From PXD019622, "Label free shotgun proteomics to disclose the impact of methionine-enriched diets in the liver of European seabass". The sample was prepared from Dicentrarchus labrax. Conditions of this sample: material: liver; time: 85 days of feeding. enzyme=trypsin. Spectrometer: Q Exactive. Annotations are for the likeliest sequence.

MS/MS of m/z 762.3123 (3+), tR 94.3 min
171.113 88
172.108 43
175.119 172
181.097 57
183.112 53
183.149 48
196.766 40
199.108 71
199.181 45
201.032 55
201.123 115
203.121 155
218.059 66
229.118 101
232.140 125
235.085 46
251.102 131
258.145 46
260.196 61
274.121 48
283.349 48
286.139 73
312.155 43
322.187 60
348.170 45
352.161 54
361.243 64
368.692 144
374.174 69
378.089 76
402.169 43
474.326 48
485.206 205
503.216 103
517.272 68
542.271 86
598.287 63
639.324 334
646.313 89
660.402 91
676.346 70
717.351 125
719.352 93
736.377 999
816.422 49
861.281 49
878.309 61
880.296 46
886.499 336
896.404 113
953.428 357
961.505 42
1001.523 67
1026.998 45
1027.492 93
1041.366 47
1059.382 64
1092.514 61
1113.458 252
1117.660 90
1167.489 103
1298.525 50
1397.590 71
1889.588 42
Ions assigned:
175.119  y1 +R
322.187  y2 +F
542.271  y4 +GY
639.324  y5 +P
736.377  y6 +P
368.692  y6^2+
896.404  y7 +C[Carbamidomethyl]
953.428  y8 +G
1113.458  y9 +C[Carbamidomethyl]
1059.382  b10
719.352  y6-NH3
878.309  b9-H2O
1041.366  b10-H2O
218.059  int. GC[Carbamidomethyl]
274.121  int. LC[Carbamidomethyl]
378.089  int. C[Carbamidomethyl]GC[Carbamidomethyl]
Likeliest peptide: FGC[Carbamidomethyl]SNTDGGYLC[Carbamidomethyl]GC[Carbamidomethyl]PPGYFR - fairly confident, 90%
Formula: C98H137N27O31S3; Calculated monoisotopic mass: 2283.9136 Da; Bonds covered: 9 of 19; Protein match: Fibrillin-1 (fbn1, A0A8P4KN02); Location: 2700-2719; Protein's organism: Dicentrarchus labrax; Measured neutral mass: 2283.915 Da; Residues whose order the peaks leave open: F1-Y10, G17-Y18